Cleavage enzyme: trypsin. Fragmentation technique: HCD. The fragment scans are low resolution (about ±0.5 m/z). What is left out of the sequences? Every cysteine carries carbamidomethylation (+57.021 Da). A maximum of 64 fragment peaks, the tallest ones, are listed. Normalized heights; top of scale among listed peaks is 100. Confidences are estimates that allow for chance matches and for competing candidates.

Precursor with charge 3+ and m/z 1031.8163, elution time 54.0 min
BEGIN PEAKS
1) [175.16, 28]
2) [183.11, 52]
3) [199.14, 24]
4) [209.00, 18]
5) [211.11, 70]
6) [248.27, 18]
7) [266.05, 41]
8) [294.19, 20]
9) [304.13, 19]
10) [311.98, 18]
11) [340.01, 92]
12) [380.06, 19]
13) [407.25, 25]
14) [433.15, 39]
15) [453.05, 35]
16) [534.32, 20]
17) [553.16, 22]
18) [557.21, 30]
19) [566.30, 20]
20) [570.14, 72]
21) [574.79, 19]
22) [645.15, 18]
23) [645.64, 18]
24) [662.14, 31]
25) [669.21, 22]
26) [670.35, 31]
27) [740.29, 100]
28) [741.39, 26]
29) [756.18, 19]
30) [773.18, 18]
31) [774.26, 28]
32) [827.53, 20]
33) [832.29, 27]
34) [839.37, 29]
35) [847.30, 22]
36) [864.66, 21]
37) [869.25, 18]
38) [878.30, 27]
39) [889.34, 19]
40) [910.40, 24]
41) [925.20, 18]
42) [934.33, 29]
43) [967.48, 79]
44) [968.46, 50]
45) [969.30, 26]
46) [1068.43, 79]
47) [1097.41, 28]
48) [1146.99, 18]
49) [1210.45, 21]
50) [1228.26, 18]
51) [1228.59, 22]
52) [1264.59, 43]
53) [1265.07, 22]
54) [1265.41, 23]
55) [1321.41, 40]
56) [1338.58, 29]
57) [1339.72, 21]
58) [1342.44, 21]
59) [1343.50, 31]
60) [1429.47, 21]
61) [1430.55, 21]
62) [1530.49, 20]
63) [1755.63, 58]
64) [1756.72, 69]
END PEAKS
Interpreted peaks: y6 at 740.29 | b3 at 340.01 | y9 at 967.48 | y10 at 1068.43 | y4 at 570.14 | y16 isotope at 1756.72 | y16 at 1755.63 | y9 isotope at 968.46 | y22++ at 1264.59 | y23++ at 1321.41 | y3 at 433.15 | b4 at 453.05 | y7 at 839.37 | b11 at 1338.58 | y1 at 175.16 | y16++ at 878.30 | y6 isotope at 741.39 | y8 at 910.40 | y5 at 669.21 | y4-NH3 at 553.16 | y11 at 1228.59 | y13 isotope at 1430.55 | b11 isotope at 1339.72 | y12 at 1342.44 | b10 or y11-H2O at 1210.45 | y13 at 1429.47 | b5 at 566.30 | y14 at 1530.49 | y2 at 304.13
Peptide candidates: {"[Acetyl]-AEPLLSEYQHQPQTSNCTGAVAVHEER": "99%"}
Modified residues: acetylation on the N-terminus; Elemental formula: C130H201N39O47S; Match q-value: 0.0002